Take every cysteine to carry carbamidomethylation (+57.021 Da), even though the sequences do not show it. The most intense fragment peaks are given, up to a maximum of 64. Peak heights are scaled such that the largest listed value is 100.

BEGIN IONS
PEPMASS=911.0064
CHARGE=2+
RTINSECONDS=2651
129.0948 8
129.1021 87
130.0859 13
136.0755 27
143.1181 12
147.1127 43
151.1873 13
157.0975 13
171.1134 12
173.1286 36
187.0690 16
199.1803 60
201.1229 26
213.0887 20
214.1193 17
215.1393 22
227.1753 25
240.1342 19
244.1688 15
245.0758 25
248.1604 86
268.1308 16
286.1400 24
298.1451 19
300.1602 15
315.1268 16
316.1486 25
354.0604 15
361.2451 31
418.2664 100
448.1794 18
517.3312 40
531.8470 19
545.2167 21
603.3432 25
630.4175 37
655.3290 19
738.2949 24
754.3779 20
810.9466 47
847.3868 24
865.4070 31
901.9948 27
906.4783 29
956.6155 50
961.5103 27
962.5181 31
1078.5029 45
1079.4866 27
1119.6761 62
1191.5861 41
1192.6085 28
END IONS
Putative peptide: SLDEEKYNVILVGITK
Reliability: near certain, 99%
Modifications: none; Molecular formula: C82H137N19O27; Share of listed intensity explained: 67%; Protein match: D-alanine--D-alanine ligase (ddl, B0MEK8); Organism: Anaerostipes caccae; Neutral mass: 1819.998 Da
Labelled peaks: 129.1021 y(1)-H2O, 130.0859 y(1)-NH3, 136.0755 immonium Y, 143.1181 GI-CO internal, 147.1127 y(1), 157.0975 VG internal, 171.1134 GI internal, 173.1286 a(2), 199.1803 IL-CO internal, 201.1229 b(2), 214.1193 NV internal, 215.1393 IT internal, 227.1753 IL internal, 245.0758 DE internal, 248.1604 y(2), 316.1486 b(3), 361.2451 y(3), 418.2664 y(4), 517.3312 y(5), 630.4175 y(6), 810.9466 y(14) 2+, 847.3868 b(7)-H2O, 901.9948 precursor-H2O 2+, 956.6155 y(9), 1078.5029 b(9), 1119.6761 y(10), 1191.5861 b(10)

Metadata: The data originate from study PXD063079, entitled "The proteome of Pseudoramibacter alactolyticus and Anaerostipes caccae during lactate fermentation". Species in the dataset: Anaerostipes caccae and Pseudoramibacter alactolyticus. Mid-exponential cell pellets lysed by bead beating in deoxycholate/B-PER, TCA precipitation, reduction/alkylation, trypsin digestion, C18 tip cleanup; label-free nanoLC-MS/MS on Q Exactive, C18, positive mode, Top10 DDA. Experimental condition: material: cells; time: mid-exponential phase. Digest: trypsin. Spectra were acquired by HCD fragmentation; the instrument was Q Exactive.